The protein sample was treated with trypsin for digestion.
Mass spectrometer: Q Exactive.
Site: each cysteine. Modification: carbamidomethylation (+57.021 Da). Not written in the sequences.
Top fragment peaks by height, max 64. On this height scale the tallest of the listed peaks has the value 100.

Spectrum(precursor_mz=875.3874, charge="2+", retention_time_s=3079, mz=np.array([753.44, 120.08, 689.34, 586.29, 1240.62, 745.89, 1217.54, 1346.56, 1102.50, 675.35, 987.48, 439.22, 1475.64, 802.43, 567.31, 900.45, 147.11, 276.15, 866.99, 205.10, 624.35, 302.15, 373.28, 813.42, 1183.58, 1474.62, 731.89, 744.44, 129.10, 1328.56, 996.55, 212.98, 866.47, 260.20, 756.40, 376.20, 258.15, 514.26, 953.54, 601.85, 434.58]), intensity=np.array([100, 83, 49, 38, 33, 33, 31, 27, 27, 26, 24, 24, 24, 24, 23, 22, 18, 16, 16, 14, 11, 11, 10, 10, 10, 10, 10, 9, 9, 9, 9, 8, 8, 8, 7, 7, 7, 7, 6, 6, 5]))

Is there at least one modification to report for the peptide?
No, none to report.

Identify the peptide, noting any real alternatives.
  GAFGAEDDSSGGIFYEK | very high, 99%

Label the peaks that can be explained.
imm F 120.08, y(4) 586.29, y(11) 1217.54, y(12) 1346.56, y(10) 1102.50, y(9) 987.48, y(3) 439.22, y(8) 900.45, y(1) 147.11, int FG 205.10, y(7) 813.42, b(15) 1474.62, y(1)-H2O 129.10, y(12)-H2O 1328.56, y(6) 756.40, y(2)-H2O 258.15
Likely also present: EDIRPSVEGSIGHLLK, charge 2, m/z 875.48; its peaks: y(2) 260.20, y(3) 373.28, b(4) 514.26, y(9) 953.54, b(12) 1240.62